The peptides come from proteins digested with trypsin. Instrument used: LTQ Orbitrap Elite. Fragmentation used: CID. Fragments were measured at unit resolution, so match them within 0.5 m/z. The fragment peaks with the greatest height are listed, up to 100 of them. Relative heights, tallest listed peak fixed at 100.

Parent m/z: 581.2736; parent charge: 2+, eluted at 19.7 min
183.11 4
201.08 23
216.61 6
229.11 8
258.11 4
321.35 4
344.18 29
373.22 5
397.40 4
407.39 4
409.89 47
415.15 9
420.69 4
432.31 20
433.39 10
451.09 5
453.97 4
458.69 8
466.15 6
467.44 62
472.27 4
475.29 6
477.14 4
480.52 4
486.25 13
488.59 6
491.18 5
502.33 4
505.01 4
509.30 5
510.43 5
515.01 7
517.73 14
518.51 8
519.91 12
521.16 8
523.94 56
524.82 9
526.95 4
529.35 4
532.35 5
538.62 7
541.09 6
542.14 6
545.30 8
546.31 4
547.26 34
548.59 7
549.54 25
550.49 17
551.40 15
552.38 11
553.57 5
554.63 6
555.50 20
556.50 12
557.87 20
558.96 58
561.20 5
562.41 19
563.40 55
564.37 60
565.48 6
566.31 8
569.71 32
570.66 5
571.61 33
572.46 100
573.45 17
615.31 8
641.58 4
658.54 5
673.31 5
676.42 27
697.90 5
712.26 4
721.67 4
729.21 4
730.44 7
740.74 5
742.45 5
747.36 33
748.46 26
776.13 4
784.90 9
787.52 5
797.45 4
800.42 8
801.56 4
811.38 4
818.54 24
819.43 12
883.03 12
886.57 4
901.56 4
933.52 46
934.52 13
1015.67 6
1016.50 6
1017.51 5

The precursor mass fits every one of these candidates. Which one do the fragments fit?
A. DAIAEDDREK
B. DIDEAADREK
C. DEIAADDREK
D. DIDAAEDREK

Option D. In terms of matched b and y ions, the counts are 8 for A, 13 for B, 7 for C and 17 for D.

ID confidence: 99%
Fragment ions:
y3 432.31
y4 547.26
y5 676.42
y6 747.36
y7 818.54
y7++ 409.89
y8 933.52
y8++ 467.44
y9++ 523.94
b2 229.11
b3 344.18
b4 415.15
b5 486.25
b6 615.31
b8 886.57
y4-H2O 529.35
y7-H2O 800.42
b7-H2O 712.26
a2 201.08
parent-H2O++ 572.46
y7-H2O isotope 801.56
y7 isotope 819.43
y8 isotope 934.52